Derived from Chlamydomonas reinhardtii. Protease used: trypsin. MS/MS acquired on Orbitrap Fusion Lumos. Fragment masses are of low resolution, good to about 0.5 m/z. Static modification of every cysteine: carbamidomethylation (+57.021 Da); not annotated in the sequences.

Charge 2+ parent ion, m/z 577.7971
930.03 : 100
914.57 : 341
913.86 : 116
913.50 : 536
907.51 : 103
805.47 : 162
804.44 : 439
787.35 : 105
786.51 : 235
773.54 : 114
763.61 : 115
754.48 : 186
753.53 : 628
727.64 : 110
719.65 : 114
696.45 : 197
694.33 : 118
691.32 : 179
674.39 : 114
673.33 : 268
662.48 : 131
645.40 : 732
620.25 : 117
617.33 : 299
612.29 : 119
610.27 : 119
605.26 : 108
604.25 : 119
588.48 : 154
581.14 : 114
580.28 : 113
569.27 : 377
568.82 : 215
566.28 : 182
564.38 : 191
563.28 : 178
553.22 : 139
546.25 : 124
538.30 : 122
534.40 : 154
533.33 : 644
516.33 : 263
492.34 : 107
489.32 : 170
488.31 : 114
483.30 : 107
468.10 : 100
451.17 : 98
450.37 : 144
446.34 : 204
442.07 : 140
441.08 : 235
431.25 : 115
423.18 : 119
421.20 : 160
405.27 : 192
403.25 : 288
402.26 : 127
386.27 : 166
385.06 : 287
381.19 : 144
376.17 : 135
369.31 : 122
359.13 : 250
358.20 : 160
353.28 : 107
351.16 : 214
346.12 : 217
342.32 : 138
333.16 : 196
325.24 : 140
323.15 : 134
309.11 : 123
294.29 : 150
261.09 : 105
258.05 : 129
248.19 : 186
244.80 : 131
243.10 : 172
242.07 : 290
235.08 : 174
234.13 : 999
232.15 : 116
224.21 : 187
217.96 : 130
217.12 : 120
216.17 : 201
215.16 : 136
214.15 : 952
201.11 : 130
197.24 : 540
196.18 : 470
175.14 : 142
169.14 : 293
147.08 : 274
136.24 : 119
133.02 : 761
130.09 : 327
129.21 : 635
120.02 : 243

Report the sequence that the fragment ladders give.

A neutral mass of 1153.580 Da follows from the precursor at m/z 577.7971 with charge 2+.

y ladder, read from the C-terminal end, beginning with water plus a proton (19.018):
y1 147.08: +128.06 = K/Q
y2 234.13: +87.05 = S
y3 333.16: +99.03 = V
y4 446.34: +113.18 = L/I
y5 533.33: +86.99 = S
y6 696.45: +163.12 = Y
y7 753.53: +57.08 = G
y8 913.50: +159.97 = C(+57.02)
Going from the last y ion to the whole peptide (MH+): 241.09 = tentatively K/Q + L/I, order unknown

Starting from a proton (1.007), the b series reads from the N-terminus:
b2 242.07: +241.06 = tentatively K/Q + L/I, order unknown
b3 402.26: +160.19 = C(+57.02)

From these steps alone: [gap 241.06]CGYSLVS(K/Q). Each L may be isoleucine.

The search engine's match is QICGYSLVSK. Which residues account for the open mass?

- QI: calculated 241.143, observed 241.06
Total: 1153.580 Da calculated, 1153.580 Da from the precursor.

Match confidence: high
Annotation: 147.08 y(1); 214.15 a(2); 216.17 y(2)-H2O; 224.21 b(2)-H2O; 234.13 y(2); 242.07 b(2); 333.16 y(3); 385.06 b(3)-NH3; 402.26 b(3); 431.25 a(4); 446.34 y(4); 516.33 y(5)-NH3; 533.33 y(5); 534.40 y(5)+i; 569.27 p-H2O²⁺; 604.25 b(5)-H2O; 691.32 b(6)-H2O; 696.45 y(6); 753.53 y(7); 754.48 y(7)+i; 913.50 y(8)